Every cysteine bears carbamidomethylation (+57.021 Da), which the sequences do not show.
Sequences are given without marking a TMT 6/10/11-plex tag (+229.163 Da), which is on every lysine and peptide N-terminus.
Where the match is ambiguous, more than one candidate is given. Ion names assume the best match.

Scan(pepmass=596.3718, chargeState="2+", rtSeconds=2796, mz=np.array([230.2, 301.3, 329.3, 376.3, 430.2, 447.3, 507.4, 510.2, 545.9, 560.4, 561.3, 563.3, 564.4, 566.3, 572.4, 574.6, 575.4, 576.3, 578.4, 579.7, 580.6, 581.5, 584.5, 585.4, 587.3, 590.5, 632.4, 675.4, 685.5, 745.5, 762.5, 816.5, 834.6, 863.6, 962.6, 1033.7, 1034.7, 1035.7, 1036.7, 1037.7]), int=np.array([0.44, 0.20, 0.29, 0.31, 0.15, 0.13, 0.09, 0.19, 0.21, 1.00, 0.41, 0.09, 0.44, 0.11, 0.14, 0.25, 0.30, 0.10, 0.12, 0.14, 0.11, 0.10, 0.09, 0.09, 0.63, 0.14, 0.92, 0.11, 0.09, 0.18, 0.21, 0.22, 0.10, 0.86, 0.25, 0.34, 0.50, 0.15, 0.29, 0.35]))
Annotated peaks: 376.3 (y1 +K), 447.3 (y2 +A), 560.4 (y3 +L), 675.4 (y4 +D), 762.5 (y5 +S), 863.6 (y6 +T), 329.3 (b1 +V), 430.2 (b2 +T), 632.4 (b4 +SD), 745.5 (b5 +L), 816.5 (b6 +A), 301.3 (a1), 587.3 (precursor-H2O^2+), 561.3 (y3 isotope)
Proposed sequence: VTSDLAK - secure
Molecular formula: C47[13C]8H96N10[15N]2O16 | Monoisotopic mass: 1190.7276 Da | Intensity explained: 52% | Protein: Histone-lysine N-methyltransferase EHMT2 (EHMT2, Q96KQ7) | Location: 220-226 | Species: Homo sapiens | Measured neutral mass: 1190.729 Da | Residues the ladder does not order: none

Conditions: Source species: Homo sapiens. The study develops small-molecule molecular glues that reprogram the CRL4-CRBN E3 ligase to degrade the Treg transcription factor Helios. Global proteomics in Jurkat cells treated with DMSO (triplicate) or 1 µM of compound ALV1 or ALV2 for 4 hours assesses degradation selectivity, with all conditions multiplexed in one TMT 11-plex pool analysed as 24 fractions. Sample details: run type: fraction series; strain: Jurkat; material: cells; health: T-cell acute lymphoblastic leukemia cell line; time: 4 hours; tmt channels: vehicle (DMSO) x3, ALV1 1 µM, ALV2 1 µM; fraction: 12. The proteins had been digested by trypsin. For these measurements the instrument was Orbitrap Fusion Lumos and fragmentation was done by CID. Expect fragment mass errors of up to 0.5 m/z.